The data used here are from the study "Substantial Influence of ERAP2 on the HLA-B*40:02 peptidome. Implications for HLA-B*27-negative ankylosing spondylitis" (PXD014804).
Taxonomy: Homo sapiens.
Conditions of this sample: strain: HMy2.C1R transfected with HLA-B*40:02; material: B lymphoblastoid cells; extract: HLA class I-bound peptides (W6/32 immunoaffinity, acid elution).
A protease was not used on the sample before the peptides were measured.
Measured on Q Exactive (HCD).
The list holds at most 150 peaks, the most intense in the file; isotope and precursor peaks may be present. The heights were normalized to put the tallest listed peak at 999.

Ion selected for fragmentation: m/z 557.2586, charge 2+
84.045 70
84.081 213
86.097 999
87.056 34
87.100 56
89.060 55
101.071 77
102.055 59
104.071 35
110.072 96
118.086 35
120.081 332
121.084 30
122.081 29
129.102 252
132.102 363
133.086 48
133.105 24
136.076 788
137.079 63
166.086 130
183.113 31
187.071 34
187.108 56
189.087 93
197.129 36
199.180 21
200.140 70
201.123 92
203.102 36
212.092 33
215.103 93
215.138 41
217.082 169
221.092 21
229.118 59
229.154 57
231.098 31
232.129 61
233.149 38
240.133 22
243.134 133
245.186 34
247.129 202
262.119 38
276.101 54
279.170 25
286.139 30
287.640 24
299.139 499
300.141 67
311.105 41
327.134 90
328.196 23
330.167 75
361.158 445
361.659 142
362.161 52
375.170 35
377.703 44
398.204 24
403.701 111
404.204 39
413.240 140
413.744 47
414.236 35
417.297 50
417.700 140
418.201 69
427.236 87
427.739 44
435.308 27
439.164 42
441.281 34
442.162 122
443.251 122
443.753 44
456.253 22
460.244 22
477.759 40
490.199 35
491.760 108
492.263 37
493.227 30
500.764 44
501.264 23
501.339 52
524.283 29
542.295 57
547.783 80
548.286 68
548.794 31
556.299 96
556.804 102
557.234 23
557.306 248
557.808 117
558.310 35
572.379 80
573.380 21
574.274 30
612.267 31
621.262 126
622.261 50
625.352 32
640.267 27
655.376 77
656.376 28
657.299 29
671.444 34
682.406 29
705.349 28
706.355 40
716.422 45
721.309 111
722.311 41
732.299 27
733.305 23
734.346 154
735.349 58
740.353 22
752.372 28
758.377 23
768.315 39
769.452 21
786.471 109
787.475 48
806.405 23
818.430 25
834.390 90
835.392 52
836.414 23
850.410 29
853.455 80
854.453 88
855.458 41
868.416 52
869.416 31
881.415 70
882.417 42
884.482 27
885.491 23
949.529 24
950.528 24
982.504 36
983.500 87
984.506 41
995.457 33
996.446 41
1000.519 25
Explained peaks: 132.102 y1; 247.129 y2; 217.082 b2; 330.167 b3; 493.227 b4; 640.267 b5; 768.315 b6; 229.118 y2-H2O; 189.087 a2; 612.267 a5; 375.170 int M(+15.99)QV; 439.164 int YM(+15.99)Q; 490.199 int M(+15.99)QVD; 84.045 Imm-E-H2O; 86.097 Imm-L/I; 101.071 Imm-Q; 102.055 Imm-E; 136.076 Imm-Y; 87.100 Imm-L/I 13C; 133.105 y1 13C; 137.079 Imm-Y 13C
Peptide candidates:
  SELYM(+15.99)QVDL 99%
Calculated monoisotopic mass: 1112.5060 Da | Error: -3.0 ppm | Bond coverage: 7 of 8 | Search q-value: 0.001 | Source protein: Protein UXT (UXT, Q9UBK9) | Observed mass: 1112.503 Da | Residues whose order the peaks leave open: S1-E2